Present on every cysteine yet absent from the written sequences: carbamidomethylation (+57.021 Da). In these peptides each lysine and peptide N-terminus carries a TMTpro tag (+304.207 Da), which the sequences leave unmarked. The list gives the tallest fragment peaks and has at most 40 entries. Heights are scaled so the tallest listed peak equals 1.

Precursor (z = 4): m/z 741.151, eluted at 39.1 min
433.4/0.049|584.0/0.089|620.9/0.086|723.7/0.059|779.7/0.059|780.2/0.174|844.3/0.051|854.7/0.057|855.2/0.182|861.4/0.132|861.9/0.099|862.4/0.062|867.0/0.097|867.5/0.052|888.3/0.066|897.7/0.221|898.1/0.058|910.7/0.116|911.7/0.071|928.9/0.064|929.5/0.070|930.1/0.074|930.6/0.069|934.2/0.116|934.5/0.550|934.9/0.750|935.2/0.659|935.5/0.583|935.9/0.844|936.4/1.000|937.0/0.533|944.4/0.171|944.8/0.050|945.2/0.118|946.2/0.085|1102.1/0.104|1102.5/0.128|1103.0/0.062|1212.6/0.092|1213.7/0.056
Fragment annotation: 433.4 (b1) | 620.9 (b8++) | 855.2 (b19+++) | 861.4 (y14++) | 867.0 (b12-NH3++ or b12-H2O++) | 897.7 (b20+++) | 1102.5 (y18++) | 1212.6 (y10) | 1213.7 (y10 13C)
Hits:
* QVARPQQQPQQRPQQYAPQQPR (strong)
PTMs: only the fixed ones
Calculated mass: 2960.5766 Da
Explained intensity: 13%
Bonds covered: 6 of 21
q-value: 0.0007
Source protein: non-specific serine/threonine protein kinase (KY5_3134c, A0A291Q948)
Species: Streptomyces formicae

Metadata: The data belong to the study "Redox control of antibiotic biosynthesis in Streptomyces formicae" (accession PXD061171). Sample source (organism): Streptomyces formicae. The digesting enzyme was trypsin. The instrument was Orbitrap Eclipse, and the fragmentation method was CID. Fragments were measured at unit resolution, so match them within 0.5 m/z.